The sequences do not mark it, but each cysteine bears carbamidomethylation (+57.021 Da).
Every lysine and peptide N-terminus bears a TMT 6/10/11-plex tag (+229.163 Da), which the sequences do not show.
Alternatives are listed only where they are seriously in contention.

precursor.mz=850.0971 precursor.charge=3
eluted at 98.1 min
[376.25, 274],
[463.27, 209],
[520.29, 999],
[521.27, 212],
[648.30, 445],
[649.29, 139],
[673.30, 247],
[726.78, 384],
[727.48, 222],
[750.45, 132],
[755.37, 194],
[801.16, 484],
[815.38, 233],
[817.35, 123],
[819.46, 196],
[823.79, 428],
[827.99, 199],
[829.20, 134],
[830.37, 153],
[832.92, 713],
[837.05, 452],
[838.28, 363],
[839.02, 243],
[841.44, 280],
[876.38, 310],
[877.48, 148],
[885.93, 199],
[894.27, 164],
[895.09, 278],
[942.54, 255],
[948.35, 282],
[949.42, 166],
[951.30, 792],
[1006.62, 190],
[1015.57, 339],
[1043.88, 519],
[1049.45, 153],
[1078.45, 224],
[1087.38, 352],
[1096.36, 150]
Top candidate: LGSSVQFTCNEGYDLQGSK
Conf.: 99%
Formula: C104[13C]8H176N26[15N]2O37S
Cleavages seen: 11 of 18
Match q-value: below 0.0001
Protein: CUB and Sushi multiple domains 2 (Csmd2, V9GX34)
Species: Mus musculus
Observed mass: 2547.269 Da
Assignments: y1 376.25, y2 463.27, y3 520.29, y3+i 521.27, y4 648.30, y4+i 649.29, b5 673.30, b11^2 726.78, y11^2 750.45, b12^2 755.37, y12^2 or b6 801.16, b13-H2O^2 827.99, b13^2 837.05, y6 876.38, y6+i 877.48, b14^2 894.27, b7 948.35, b7+i 949.42, b15^2 951.30, b17^2 1043.88, b8 1049.45, b18^2 1087.38, y8 1096.36

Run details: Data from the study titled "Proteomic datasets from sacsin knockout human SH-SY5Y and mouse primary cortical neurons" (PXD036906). This one is from Mus musculus. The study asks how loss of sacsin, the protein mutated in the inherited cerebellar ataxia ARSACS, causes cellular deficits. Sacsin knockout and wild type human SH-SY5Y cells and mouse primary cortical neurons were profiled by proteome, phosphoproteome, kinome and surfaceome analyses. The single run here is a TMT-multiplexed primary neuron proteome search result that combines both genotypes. Proteins were digested with trypsin. Fragmentation by CID. MS2 resolution: low (0.5 m/z tolerance).